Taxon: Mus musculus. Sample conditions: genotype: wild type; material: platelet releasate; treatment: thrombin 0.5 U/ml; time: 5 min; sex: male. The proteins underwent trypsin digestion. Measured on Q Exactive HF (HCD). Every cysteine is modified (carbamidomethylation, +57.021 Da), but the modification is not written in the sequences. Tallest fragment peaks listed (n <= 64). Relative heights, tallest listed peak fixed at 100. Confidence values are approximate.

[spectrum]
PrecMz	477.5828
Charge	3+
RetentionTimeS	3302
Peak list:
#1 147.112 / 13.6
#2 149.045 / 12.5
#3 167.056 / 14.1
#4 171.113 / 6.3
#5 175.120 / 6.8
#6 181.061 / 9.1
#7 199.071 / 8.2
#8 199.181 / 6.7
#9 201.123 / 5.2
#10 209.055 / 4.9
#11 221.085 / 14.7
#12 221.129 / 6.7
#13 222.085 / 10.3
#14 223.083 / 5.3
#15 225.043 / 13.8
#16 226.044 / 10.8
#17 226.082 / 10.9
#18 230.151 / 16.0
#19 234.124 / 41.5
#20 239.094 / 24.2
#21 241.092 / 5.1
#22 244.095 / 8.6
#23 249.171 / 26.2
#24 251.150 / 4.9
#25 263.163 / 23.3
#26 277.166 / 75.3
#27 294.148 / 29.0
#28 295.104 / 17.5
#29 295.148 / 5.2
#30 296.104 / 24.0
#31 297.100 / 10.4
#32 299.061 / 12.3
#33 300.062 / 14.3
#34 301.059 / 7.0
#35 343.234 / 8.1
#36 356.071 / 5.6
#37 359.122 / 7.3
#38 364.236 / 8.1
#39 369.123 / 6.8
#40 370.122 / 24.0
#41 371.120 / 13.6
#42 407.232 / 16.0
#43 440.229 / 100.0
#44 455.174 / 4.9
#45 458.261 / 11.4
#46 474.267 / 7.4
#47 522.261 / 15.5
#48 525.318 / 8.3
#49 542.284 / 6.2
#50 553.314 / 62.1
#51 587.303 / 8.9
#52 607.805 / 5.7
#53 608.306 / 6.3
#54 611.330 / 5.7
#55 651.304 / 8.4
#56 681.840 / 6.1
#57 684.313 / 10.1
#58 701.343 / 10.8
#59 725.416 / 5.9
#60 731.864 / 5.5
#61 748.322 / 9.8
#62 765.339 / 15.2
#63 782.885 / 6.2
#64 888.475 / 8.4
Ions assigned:
147.11,y1 +K
294.15,y2 +M(ox)
407.23,y3 +I
522.26,y4 +D
651.30,y5 +E
765.34,y6 +N
277.17,b2 +(+26)-IH
440.23,b3 +Y
553.31,b4 +L
230.15,y2-CH4SO
343.23,y3-CH4SO
458.26,y4-CH4SO
587.30,y5-CH4SO
701.34,y6-CH4SO
748.32,y6-NH3
249.17,a2
525.32,a4
226.08,int(NE-H2O)
244.10,int(NE)
359.12,int(NED)
Peptide: (+26)-IHYLLNEDIM(ox)K
Match confidence: probable
Modifications: an acetaldehyde adduct on the N-terminus and oxidation on M10; Backbone bonds with an ion: 9 of 10; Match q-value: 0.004; Source protein: Pregnancy zone protein (Pzp, Q61838); Location: 477-487; Organism: Mus musculus